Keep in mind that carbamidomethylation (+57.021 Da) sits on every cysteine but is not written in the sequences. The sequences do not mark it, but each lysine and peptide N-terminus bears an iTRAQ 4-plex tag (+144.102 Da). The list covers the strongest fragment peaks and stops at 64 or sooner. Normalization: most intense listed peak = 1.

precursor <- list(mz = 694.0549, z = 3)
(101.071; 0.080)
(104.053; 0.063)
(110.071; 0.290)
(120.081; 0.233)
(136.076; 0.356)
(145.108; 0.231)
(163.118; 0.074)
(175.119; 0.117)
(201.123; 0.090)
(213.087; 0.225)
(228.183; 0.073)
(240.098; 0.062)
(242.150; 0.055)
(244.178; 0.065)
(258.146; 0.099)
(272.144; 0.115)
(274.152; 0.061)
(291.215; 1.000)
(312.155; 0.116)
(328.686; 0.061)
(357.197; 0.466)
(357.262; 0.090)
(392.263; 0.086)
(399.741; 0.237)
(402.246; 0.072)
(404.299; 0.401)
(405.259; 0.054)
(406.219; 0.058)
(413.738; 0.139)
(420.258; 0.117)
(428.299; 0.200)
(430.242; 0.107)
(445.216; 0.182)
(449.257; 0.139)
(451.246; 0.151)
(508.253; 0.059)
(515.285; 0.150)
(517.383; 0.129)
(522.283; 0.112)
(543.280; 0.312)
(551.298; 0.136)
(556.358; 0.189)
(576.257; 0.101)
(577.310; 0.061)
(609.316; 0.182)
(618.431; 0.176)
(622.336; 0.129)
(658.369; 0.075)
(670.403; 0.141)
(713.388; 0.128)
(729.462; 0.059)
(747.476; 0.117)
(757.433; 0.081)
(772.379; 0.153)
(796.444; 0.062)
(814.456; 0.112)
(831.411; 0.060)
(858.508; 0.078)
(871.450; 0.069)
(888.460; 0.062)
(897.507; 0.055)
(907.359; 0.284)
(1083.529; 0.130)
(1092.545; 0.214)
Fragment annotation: 291.215 (y1 +K), 404.299 (y2 +I), 517.383 (y3 +L), 618.431 (y4 +T), 747.476 (y5 +E), 244.178 (b1 +V), 357.262 (b2 +L), 428.299 (b3 +A), 556.358 (b4 +Q), 670.403 (b5 +N), 757.433 (b6 +S), 814.456 (b7 +G), 1092.545 (b9 +YD), 729.462 (y5-H2O), 858.508 (y6-NH3), 796.444 (b7-H2O), 101.071 (imm. Q), 136.076 (imm. Y), 145.108 (whole tag)
Shortlist: {"VLAQNSGYDLQETLIK": "confident"}
Formula: C87[13C]6H154N22[15N]2O29; Calculated mass: 2079.1456 Da; Share of listed intensity explained: 39%; Bond coverage: 13 of 15; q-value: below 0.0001; Source protein: T-complex protein 1 subunit zeta-2 (Cct6b, Q61390); Position in protein: 450-465; Measured neutral mass: 2079.143 Da; Order taken from the database: Y8-D9, L10-Q11

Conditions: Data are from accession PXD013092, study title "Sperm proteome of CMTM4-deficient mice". The sample was prepared from Mus musculus. The sample: material: sperm; itraq mix: Cmtm4 knockout and wild type. Digestion enzyme: trypsin. Instrument of acquisition: Q Exactive.